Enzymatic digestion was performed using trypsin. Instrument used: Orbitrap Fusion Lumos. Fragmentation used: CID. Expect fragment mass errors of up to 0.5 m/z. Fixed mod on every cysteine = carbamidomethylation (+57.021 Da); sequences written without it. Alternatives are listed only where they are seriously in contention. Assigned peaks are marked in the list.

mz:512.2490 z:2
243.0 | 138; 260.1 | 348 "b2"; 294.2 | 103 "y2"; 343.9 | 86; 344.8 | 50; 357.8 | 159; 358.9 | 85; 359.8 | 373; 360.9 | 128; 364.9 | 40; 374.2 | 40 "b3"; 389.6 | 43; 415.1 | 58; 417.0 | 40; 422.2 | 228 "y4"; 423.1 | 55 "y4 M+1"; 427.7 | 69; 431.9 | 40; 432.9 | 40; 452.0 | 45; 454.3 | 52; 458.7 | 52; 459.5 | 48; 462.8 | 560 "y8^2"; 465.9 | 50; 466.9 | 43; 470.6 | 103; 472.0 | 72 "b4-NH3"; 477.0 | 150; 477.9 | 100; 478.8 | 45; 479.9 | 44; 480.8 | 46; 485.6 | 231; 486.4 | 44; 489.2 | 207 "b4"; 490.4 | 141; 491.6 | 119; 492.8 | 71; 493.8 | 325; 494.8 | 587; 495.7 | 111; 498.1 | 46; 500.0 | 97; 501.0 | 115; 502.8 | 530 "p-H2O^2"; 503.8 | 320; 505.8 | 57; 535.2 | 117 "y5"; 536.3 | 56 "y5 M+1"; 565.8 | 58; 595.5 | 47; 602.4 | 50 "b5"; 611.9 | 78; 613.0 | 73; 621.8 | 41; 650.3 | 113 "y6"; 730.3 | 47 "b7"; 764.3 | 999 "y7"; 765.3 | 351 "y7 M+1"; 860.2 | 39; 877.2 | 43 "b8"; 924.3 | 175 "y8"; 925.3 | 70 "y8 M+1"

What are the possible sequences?
VCNDIGAFK 0.99

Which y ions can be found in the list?
y2, y4, y5, y6, y7 and y8.

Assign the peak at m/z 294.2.
The peak at m/z 294.2 is the ion y2, which here means the last 2 residues (FK), charge 1+.

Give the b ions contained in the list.
b2, b3, b4, b5, b7 and b8.